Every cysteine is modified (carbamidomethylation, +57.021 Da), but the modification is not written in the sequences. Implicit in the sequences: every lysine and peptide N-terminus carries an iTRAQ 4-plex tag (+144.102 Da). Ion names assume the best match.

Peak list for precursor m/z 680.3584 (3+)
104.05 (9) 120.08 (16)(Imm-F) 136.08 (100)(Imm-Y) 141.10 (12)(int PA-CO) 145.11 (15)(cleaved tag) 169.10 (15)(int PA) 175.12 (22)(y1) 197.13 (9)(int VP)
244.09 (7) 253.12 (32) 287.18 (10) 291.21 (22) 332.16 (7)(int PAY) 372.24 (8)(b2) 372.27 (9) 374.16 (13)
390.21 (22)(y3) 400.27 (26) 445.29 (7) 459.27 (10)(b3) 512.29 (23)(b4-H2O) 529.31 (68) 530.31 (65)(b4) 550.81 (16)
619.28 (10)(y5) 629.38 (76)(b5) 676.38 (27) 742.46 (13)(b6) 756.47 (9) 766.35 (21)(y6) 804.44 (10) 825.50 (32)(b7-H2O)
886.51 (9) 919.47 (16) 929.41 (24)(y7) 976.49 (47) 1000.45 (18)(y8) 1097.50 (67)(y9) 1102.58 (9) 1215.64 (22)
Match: VQSAVITVPAYFNDSQR
P(correct): 99%
Modified residues: only the fixed ones; Chemical formula: C88[13C]3H143N24[15N]O28; Bond coverage: 12 of 16; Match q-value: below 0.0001; Precursor neutral mass: 2038.053 Da

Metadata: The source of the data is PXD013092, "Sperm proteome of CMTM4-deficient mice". Sample: Mus musculus. The sample: material: sperm; itraq mix: Cmtm4 knockout and wild type. The proteins underwent trypsin digestion. Mass spectrometer used: Q Exactive.